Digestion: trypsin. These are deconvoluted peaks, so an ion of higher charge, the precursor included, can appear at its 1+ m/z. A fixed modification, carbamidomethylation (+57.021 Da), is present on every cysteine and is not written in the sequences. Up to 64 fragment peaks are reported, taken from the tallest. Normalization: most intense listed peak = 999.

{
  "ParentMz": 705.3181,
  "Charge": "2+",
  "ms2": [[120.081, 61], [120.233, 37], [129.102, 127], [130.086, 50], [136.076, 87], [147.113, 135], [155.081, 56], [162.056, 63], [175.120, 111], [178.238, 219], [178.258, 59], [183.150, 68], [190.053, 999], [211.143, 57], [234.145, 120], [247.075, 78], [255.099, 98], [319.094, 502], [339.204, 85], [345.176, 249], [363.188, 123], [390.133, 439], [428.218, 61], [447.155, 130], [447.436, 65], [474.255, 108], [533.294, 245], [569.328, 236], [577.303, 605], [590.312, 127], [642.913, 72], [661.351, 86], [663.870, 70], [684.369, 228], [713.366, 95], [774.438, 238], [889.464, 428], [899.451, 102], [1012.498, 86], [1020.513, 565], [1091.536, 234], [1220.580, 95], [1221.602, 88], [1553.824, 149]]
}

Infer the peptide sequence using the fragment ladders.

Converting the precursor at m/z 705.3181 (2+) to neutral mass gives 1408.622 Da.

The y-ion series, read from the C-terminus, with a start of 19.018 (water plus a proton):
y1 147.113: +128.095 = K
y2 234.145: +87.032 = S
y3 363.188: +129.043 = E
y5 533.294: +170.106 = a mass that would fit A + V, or G + L/I
y6 661.351: +128.057 = Q
y7 774.438: +113.087 = L/I
y8 889.464: +115.026 = D
y9 1020.513: +131.049 = M
y10 1091.536: +71.023 = A
y11 1220.580: +129.044 = E
Remainder from the last y ion to MH+: 189.05 = M(+15.99) with the terminal +42.01

b ladder, read from the N-terminal end, beginning with a proton (1.007):
b1 190.053: +189.046 = M(+15.99) with the terminal +42.01
b2 319.094: +129.041 = E
b3 390.133: +71.039 = A

So far the sequence reads [Acetyl]-M[Oxidation]EAMDLQ[170.106]ESK, with masses in place of the unread parts. Leu and Ile weigh the same, so both are written L.

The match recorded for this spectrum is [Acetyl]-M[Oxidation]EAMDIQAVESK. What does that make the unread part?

170.106 Da is AV, whose residues add up to 170.106.
Its calculated mass is 1408.621 Da, and the precursor gives 1408.622.

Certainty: 0.99
Peak assignments:
y1 147.113
y2 234.145
y3 363.188
y5 533.294
y6 661.351
y7 774.438
y8 889.464
y9 1020.513
y10 1091.536
y11 1220.580
b1 190.053
b2 319.094
b3 390.133
y1-H2O 129.102
y1-NH3 130.086
y3-H2O 345.176
b2-CH4SO 255.099
a1 162.056
int MD 247.075
int EAMD 447.155